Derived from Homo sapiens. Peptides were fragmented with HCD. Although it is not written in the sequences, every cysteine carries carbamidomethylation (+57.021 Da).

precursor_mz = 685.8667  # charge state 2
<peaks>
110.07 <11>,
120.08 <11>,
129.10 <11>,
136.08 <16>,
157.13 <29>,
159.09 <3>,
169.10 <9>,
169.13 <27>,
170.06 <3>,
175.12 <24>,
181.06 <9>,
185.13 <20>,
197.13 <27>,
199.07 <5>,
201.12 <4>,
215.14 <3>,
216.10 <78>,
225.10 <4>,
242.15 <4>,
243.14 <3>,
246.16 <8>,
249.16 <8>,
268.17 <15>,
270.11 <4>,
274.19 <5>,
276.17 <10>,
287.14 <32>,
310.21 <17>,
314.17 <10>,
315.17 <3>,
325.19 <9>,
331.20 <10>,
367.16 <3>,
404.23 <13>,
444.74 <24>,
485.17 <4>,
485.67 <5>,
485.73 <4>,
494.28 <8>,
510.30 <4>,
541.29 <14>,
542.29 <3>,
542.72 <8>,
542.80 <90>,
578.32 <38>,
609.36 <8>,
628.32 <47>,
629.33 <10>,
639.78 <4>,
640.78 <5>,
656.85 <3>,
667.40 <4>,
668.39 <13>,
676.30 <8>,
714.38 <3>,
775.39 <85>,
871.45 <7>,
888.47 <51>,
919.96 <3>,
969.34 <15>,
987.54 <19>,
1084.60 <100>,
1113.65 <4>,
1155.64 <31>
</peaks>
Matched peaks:
ion	m/z
Imm-H	110.07
Imm-F	120.08
internal AP	169.10
internal PV-CO	169.13
y_1	175.12
internal PV	197.13
b_2-NH3	199.07
b_2	216.10
internal SH	225.10
y_2	246.16
internal APV	268.17
b_3-NH3	270.11
b_3	287.14
internal PVI	310.21
b_4-NH3	367.16
y_4	404.23
y_8²⁺	444.74
y_9²⁺	494.28
y_5	541.29
y_10²⁺	542.80
y_11²⁺	578.32
y_6	628.32
y_7	775.39
y_8-NH3	871.45
y_8	888.47
y_9	987.54
y_10	1084.60
y_11	1155.64
Likeliest peptide: SQAPVIFSHSAAR
Assignment confidence: firm
Also possible: none close
Monoisotopic mass: 1369.7102 Da | Error: +6.3 ppm | Bonds covered: 10 of 12 | Order taken from the database: S1-Q2, S10-A11